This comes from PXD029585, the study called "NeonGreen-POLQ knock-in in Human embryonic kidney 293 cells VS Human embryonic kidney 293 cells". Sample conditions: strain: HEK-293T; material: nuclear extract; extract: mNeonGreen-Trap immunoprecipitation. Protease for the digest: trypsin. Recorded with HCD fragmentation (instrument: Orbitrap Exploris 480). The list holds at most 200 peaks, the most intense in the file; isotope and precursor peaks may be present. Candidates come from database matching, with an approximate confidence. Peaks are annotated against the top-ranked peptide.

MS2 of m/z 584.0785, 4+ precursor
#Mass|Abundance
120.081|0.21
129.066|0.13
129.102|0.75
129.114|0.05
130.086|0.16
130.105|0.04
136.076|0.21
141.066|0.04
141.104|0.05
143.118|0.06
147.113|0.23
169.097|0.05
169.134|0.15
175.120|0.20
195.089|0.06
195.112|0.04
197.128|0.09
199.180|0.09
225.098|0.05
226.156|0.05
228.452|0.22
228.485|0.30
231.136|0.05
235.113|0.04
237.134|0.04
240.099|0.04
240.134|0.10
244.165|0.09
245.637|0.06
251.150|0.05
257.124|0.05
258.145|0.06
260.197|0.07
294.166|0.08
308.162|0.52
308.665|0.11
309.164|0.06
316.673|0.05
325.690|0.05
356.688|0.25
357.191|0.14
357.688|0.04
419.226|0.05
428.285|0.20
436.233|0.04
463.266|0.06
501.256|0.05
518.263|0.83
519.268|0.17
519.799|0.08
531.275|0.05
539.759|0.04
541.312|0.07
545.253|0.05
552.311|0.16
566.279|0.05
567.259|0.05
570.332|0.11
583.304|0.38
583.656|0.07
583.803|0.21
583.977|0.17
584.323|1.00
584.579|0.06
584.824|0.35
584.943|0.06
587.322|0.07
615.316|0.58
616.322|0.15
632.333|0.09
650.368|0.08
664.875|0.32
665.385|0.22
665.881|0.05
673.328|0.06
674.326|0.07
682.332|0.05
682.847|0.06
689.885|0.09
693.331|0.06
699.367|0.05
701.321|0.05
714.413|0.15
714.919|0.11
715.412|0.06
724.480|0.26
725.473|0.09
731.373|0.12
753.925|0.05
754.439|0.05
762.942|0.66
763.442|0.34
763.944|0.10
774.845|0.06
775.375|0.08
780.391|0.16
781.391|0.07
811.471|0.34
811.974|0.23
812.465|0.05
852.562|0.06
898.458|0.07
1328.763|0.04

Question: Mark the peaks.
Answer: 147.113: y1+ +K | 260.197: y2+ +L | 428.285: y4+ +PA | 724.480: y7+ +PAK | 852.562: y8+ +K | 1328.763: y13+ | 664.875: y13++ | 714.413: y14++ +V | 762.942: y15++ +P | 811.471: y16++ +P | 541.312: y16+++ | 258.145: b2+ +KE | 518.263: b4+ +M[Oxidation]L | 615.316: b5+ +P | 308.162: b5++ | 356.688: b6++ +P | 129.102: y1-H2O+ | 130.086: y1-NH3+ | 753.925: y15-H2O++ | 240.134: b2-H2O+ | 587.322: a5+ | 141.104: internal-PA-CO | 169.097: internal-PA | 169.134: internal-PV-CO | 195.112: internal-PP | 197.128: internal-PV | 226.156: internal-KP | 545.253: internal-PVSSSS | 130.105: y1-H2O+ isotope | 308.665: b5++ isotope | 309.164: b5++ 2nd isotope | 357.191: b6++ isotope | 519.268: b4+ isotope | 616.322: b5+ isotope | 714.919: y14++ isotope | 763.442: y15++ isotope | 763.944: y15++ 2nd isotope | 811.974: y16++ isotope

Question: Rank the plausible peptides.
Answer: KEM[Oxidation]LPPPPVSSSSQKPAKPALK, very high, 99%

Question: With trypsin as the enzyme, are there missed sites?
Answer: The sequence shows 1: after K1.

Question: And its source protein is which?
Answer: AF4/FMR2 family member 1 (AFF1, P51825), residues 862 to 883.

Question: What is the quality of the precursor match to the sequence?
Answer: Calculated m/z 584.0779 implies an error of +1.0 ppm.